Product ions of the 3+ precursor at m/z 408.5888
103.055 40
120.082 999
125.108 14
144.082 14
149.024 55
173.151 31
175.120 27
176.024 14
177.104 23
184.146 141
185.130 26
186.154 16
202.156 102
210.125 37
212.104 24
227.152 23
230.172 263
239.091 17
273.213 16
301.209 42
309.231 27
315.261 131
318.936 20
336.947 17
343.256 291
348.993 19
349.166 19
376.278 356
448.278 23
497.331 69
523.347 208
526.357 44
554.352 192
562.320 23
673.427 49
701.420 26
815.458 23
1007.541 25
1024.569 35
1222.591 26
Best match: [+229.1629]-IPGGFFK[+229.1629] - strong
Chemical formula: C55[13C]8H96N10[15N]2O12
Calculated monoisotopic mass: 1222.7480 Da
Mass error: -2.8 ppm
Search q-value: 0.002
Organism: Cupriavidus necator
Precursor neutral mass: 1222.745 Da
Peak labels:
103.055 40 unassigned
120.082 999 F immonium
125.108 14 unassigned
144.082 14 unassigned
149.024 55 unassigned
173.151 31 unassigned
175.120 27 unassigned
176.024 14 unassigned
177.104 23 unassigned
184.146 141 unassigned
185.130 26 unassigned
186.154 16 unassigned
202.156 102 unassigned
210.125 37 unassigned
212.104 24 int. PGG
227.152 23 unassigned
230.172 263 intact tag
239.091 17 unassigned
273.213 16 unassigned
301.209 42 unassigned
309.231 27 unassigned
315.261 131 a1
318.936 20 unassigned
336.947 17 unassigned
343.256 291 b1
348.993 19 unassigned
349.166 19 unassigned
376.278 356 y1
448.278 23 unassigned
497.331 69 b3
523.347 208 y2
526.357 44 a4
554.352 192 b4
562.320 23 unassigned
673.427 49 a5
701.420 26 b5
815.458 23 unassigned
1007.541 25 unassigned
1024.569 35 unassigned
1222.591 26 unassigned

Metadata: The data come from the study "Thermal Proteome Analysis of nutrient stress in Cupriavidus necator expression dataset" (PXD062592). Derived from Cupriavidus necator H16. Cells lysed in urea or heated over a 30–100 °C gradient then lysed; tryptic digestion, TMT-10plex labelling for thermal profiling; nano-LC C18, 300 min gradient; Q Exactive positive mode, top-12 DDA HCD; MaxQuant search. Experimental condition: strain: H16; material: cells. For digestion, trypsin was used. Spectrometer: Q Exactive. The peak lists were processed by MaxQuant, which moves fragments of known charge to their 1+ m/z.